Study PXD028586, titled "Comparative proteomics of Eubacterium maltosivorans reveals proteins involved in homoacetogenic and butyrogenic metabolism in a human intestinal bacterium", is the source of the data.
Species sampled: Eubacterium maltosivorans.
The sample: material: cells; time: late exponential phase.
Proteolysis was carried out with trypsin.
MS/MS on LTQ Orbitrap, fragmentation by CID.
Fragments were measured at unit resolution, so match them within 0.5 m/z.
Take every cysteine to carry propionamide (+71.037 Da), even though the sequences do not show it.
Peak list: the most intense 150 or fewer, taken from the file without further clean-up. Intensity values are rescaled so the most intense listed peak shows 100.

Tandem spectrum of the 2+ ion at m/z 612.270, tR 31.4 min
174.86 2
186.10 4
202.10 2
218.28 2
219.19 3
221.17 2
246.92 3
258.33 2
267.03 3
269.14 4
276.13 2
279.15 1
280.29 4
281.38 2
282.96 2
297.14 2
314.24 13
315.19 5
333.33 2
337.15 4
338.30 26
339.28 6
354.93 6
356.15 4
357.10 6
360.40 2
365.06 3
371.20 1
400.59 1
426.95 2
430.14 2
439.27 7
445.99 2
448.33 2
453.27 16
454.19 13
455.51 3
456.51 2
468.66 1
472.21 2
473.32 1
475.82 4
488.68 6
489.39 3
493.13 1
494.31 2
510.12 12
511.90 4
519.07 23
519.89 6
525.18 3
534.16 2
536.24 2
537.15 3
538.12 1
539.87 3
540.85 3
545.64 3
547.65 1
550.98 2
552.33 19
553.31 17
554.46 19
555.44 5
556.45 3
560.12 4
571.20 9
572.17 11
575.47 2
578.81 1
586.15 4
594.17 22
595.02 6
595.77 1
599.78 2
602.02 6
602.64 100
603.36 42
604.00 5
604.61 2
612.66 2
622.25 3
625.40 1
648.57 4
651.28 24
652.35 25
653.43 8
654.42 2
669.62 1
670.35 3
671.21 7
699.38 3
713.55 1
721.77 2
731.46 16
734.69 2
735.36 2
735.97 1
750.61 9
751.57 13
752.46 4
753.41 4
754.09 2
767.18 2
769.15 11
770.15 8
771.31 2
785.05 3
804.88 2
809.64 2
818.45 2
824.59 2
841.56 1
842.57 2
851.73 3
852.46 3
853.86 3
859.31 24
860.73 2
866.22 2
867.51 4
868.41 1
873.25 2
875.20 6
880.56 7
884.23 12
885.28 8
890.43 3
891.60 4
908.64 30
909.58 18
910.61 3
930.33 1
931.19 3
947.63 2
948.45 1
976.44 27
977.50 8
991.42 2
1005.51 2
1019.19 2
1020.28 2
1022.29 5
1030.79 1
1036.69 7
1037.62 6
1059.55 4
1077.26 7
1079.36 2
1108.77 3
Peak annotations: 202.10: b3, 439.27: y3, 603.36: parent-H2O 2+, 622.25: b6, 731.46: y5, 859.31: y6, 1059.55: b9-H2O
Best hit: SGGYQEYYEK
Probability: 90%
Molecular formula: C55H74N12O20
Backbone bonds with an ion: 5 of 9
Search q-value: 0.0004
Protein match: dTDP-glucose 4,6-dehydratase (rfbB, A0A4P9C7T4)
Protein's organism: Eubacterium maltosivorans